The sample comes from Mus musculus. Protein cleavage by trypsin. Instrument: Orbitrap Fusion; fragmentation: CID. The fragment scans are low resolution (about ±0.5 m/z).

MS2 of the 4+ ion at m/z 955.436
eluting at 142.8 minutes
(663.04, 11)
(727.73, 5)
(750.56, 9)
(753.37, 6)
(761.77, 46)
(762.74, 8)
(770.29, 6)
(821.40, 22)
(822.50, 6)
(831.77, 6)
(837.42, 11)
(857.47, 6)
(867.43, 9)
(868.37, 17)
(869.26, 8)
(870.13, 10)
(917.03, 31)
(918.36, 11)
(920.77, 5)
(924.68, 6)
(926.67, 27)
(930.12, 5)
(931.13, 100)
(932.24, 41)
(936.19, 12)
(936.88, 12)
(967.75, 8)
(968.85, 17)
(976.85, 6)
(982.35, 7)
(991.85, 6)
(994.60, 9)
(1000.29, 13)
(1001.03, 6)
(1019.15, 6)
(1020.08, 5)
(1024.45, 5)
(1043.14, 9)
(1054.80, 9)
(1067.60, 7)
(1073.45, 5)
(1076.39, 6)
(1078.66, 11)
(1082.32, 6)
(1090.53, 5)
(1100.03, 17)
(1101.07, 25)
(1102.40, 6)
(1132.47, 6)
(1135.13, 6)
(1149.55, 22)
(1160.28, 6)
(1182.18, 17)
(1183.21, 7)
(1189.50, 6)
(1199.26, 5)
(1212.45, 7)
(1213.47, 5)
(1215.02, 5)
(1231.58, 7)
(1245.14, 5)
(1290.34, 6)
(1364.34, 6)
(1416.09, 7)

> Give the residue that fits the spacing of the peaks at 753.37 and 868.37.
The gap is 115.00, which matches aspartate (D), residue mass 115.03.

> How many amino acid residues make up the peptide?
The peptide is 29 residues long.

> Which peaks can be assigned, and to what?
y8 (821.40); y9 (936.19); y11 (1212.45); y17(2+) (994.60); b5 (753.37); b6 (868.37); b14(2+) (1054.80); b21(3+) (1000.29); b27(3+) (1182.18); y9-18 (918.36); b10-98(2+) (761.77); b12-98(2+) (867.43); b8(2+) or y6 (663.04); b7 or b21-98(3+) (967.75); p-98(4+) (931.13); y8+i (822.50); b6+i (869.26); y11+i (1213.47)

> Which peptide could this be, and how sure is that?
1) [+229.1629]-LLAPEDVK[+229.1629]QS[+79.9663]PDEFC[+57.0215]HSDFEDASQGSDTR 95%

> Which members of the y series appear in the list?
y8, y9, y11 and y17.